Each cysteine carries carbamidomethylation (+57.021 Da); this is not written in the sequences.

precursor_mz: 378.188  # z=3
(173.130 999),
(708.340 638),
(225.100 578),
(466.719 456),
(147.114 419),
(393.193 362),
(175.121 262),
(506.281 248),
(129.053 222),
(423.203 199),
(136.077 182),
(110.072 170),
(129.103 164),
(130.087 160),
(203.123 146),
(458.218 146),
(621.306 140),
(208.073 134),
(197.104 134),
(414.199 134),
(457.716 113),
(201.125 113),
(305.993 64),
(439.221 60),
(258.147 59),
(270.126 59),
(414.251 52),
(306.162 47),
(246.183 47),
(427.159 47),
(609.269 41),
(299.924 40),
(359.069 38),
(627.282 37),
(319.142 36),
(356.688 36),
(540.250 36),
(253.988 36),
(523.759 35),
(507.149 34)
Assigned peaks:
* 175.121 = y_1
* 306.162 = y_2
* 393.193 = y_3
* 197.104 = y_3++
* 506.281 = y_4
* 621.306 = y_5
* 708.340 = y_6
* 423.203 = y_7++
* 466.719 = y_8++
* 201.125 = b_2
* 627.282 = b_6
* 414.199 = b_8++
* 457.716 = y_8-H2O++
* 609.269 = b_6-H2O
* 173.130 = a_2
* 225.100 = internal SH
* 427.159 = internal SHSD
* 110.072 = imm H
Likeliest peptide: SLSHSDLSMR, firm
Calculated mass: 1131.5343 Da; Backbone bonds with an ion: 8 of 9; Protein: Muscle, skeletal receptor tyrosine-protein kinase (MUSK, O15146); Residues: 677-686; Observed mass: 1131.542 Da; Order not fixed by the main ion series: S1-L2

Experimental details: The sample comes from Homo sapiens. Fragmentation: HCD.